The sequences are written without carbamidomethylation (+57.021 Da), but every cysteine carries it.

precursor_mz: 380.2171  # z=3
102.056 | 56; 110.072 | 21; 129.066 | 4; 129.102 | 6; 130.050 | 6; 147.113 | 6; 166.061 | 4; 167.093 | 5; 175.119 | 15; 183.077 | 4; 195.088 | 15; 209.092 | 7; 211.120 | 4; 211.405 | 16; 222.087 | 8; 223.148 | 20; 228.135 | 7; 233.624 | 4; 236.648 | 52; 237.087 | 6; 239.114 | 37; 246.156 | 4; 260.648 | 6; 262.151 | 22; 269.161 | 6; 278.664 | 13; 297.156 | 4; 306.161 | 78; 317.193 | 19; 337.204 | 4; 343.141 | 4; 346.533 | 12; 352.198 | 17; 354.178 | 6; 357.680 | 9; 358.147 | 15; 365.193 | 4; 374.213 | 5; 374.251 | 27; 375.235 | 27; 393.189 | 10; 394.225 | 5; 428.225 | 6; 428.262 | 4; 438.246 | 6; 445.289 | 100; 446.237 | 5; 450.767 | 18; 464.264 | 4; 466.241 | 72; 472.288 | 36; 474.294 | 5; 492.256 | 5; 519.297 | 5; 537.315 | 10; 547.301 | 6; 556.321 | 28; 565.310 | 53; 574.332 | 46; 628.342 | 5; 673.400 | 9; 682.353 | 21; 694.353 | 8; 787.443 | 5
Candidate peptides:
* THLNVEAARK - 0.99
Mods: none | Molecular formula: C48H83N17O15 | Share of listed intensity explained: 59% | Bonds covered: 8 of 9 | Source protein: Krueppel-like factor 10 (KLF10, Q13118) | Position in protein: 189-198 | Taxon: Homo sapiens | Observed mass: 1137.629 Da
Annotated peaks: 445.289 -> y4; 466.241 -> b4; 102.056 -> immonium E; 565.310 -> b5; 574.332 -> y5; 239.114 -> b2; 556.321 -> y5-H2O; 374.251 -> y3; 110.072 -> immonium H; 223.148 -> y4++; 450.767 -> y8++; 352.198 -> b3; 278.664 -> y5-H2O++; 346.533 -> y9+++; 537.315 -> a5; 673.400 -> y6; 694.353 -> b6; 228.135 -> internal-LN; 129.102 -> y1-H2O; 547.301 -> b5-H2O; 438.246 -> a4; 428.225 -> internal-EAAR; 147.113 -> y1; 519.297 -> y9++; 374.213 -> p-H2O+++; 394.225 -> y7++; 787.443 -> y7; 211.120 -> a2; 337.204 -> y6++; 233.624 -> b4++; 428.262 -> y4-NH3; 464.264 -> internal-HLNV; 365.193 -> internal-HLN

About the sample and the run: Origin (species): Homo sapiens. Sample conditions: strain: U2OS; material: cells; method: Q Exactive HF; fraction: F3. The enzyme used for digestion was trypsin. Spectra were acquired by HCD fragmentation.